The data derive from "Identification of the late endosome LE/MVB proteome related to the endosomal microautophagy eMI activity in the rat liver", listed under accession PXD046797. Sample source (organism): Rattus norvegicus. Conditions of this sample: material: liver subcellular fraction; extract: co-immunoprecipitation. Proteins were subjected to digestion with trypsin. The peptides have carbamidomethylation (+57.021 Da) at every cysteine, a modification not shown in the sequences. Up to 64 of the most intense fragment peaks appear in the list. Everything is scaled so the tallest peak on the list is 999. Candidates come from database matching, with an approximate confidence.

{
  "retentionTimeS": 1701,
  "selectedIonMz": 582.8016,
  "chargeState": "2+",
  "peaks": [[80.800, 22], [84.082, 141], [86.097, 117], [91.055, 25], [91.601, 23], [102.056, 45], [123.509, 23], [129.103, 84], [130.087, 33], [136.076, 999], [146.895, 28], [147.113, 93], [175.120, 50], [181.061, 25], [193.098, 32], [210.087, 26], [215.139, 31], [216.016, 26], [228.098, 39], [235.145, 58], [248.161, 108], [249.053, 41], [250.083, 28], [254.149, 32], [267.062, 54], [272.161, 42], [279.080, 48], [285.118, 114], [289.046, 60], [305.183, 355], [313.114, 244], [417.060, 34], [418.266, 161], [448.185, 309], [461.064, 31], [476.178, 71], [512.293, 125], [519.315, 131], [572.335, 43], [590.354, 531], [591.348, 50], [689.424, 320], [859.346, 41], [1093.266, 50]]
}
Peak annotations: 136.076 Y immonium; 590.354 y6; 305.183 y3; 689.424 y7; 448.185 a5; 313.114 b4; 418.266 y4; 84.082 K-NH3 immonium; 519.315 y5; 86.097 L/I immonium; 285.118 a4; 248.161 y2; 147.113 y1; 129.103 y1-H2O; 476.178 b5; 572.335 y6-H2O; 272.161 internal-VAT; 228.098 a3; 130.087 y1-NH3; 254.149 internal-VAT-H2O; 215.139 internal-TI; 181.061 b2-H2O
Peptide call: (-17.03)-QSGGYVATIGTK [high, 99%]
Elemental formula: C51H81N13O18
Calculated mass: 1163.5823 Da
Mass error: +5.5 ppm
Matched intensity: 81%
Bonds covered: 8 of 11
Source protein: Regucalcin (Rgn, Q03336)